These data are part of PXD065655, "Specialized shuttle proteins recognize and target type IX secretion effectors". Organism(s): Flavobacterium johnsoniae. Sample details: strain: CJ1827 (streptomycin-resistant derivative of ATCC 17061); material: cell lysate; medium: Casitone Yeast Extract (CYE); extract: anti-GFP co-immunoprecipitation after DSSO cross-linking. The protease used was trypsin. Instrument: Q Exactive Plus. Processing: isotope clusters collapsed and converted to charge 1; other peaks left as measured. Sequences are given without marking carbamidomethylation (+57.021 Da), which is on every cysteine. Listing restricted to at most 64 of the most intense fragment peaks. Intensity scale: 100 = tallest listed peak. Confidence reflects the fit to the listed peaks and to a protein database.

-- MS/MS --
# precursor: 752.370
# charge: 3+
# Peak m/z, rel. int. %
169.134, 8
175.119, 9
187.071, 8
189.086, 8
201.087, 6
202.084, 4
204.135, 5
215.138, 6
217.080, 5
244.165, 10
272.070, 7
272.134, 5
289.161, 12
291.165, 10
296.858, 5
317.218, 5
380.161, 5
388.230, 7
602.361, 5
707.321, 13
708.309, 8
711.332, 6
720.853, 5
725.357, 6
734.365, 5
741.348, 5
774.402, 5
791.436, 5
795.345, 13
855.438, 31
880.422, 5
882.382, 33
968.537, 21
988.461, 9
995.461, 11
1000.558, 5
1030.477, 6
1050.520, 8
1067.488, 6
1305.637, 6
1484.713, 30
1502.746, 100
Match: no peptide assigned
Neutral mass: 2254.088 Da